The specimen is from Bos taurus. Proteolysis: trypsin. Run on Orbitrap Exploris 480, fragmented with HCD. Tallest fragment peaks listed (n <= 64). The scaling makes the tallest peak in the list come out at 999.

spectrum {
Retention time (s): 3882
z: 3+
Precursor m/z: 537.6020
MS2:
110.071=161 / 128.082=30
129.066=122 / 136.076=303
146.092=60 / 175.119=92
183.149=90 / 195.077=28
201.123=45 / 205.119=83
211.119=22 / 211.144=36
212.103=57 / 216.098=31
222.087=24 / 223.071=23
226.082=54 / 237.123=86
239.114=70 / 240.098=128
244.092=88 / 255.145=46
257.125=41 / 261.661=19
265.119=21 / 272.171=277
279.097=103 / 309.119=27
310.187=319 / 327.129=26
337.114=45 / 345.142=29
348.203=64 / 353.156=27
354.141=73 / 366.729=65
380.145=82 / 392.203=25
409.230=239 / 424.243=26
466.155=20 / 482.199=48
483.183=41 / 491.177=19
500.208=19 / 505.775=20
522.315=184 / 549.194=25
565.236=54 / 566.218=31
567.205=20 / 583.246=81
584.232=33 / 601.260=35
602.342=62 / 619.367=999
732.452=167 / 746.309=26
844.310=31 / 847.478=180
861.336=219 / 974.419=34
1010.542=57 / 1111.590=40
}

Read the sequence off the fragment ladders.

Precursor m/z = 537.6020, charge = 3+, neutral mass = 1609.784 Da.

y series | from C-terminus | start H2O + H+ (19.018):
y1 175.119: +156.101 = R
y2 272.171: +97.052 = P
y3 409.230: +137.059 = H
y4 522.315: +113.085 = L/I
y5 619.367: +97.052 = P
y6 732.452: +113.085 = L/I
y7 847.478: +115.026 = D
y8 1010.542: +163.064 = Y
y9 1111.590: +101.048 = T
Beyond the last y ion, up to the whole peptide (MH+): 499.20 = a gap (residues unknown)

b series, reading in from the N-terminus, initial value a proton (1.007):
b2 257.125: +256.118 = tentatively Q + Q
b4 500.208: +243.083 = a gap that could be D + Q, or E + N, or G + W
b5 601.260: +101.052 = T

From these steps alone: <256.118><243.083>TYDLPLHPR. Mass does not tell L from I, so L stands for either.

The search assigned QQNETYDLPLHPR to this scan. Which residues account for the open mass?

QQ weighs 256.117, for the gap of 256.118.
NE weighs 243.086, for the gap of 243.083.
The peptide's calculated mass is 1609.785 Da.

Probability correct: 0.99
Labelled peaks: 619.367 y5 | 310.187 y5^2+ | 136.076 immonium Y | 272.171 y2 | 409.230 y3 | 861.336 b7-H2O | 522.315 y4 | 847.478 y7 | 732.452 y6 | 110.071 immonium H | 240.098 b2-NH3 | 279.097 int. YD | 175.119 y1 | 183.149 int. LP-CO | 244.092 int. NE | 237.123 int. TY-CO | 205.119 y3^2+ | 380.145 int. TYD | 583.246 b5-H2O | 354.141 b3-NH3 | 239.114 b2-H2O | 366.729 y6^2+ | 348.203 int. PLH | 602.342 y5-NH3 | 1010.542 y8 | 226.082 int. NE-H2O | 482.199 b4-H2O | 255.145 y2-NH3 | 483.183 b4-NH3 | 257.125 b2 | 1111.590 y9 | 211.144 int. LP | 601.260 b5 | 974.419 b8-H2O | 584.232 b5-NH3 | 216.098 int. NE-CO | 345.142 int. NET | 353.156 b3-H2O | 746.309 b6-H2O | 327.129 int. NET-H2O | 424.243 y7^2+ | 392.203 y3-NH3 | 265.119 int. TY | 505.775 y8^2+ | 261.661 y4^2+ | 500.208 b4